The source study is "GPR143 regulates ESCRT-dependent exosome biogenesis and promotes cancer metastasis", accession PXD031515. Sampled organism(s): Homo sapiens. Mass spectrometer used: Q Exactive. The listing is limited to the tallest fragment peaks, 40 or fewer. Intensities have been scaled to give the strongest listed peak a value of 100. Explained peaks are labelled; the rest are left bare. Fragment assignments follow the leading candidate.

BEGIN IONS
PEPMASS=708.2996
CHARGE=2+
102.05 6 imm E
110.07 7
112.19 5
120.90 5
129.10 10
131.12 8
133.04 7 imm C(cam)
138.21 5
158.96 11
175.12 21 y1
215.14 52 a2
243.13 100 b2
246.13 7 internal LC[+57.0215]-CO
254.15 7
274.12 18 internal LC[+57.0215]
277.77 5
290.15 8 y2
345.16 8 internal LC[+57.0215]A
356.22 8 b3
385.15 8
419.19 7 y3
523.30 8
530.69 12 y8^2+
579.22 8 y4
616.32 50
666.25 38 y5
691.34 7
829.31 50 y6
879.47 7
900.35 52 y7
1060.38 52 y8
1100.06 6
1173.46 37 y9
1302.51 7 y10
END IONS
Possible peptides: {"IELC[+57.0215]AYSC[+57.0215]EDR": 0.99}
Molecular formula: C57H90N16O22S2; Calculated monoisotopic mass: 1414.5857 Da; Error: -0.7 ppm; Bonds covered: 10 of 10; Protein match: NEDD4-binding protein 2 (N4BP2, Q86UW6); Protein's organism: Homo sapiens; Neutral mass: 1414.585 Da; Residues whose order the peaks leave open: none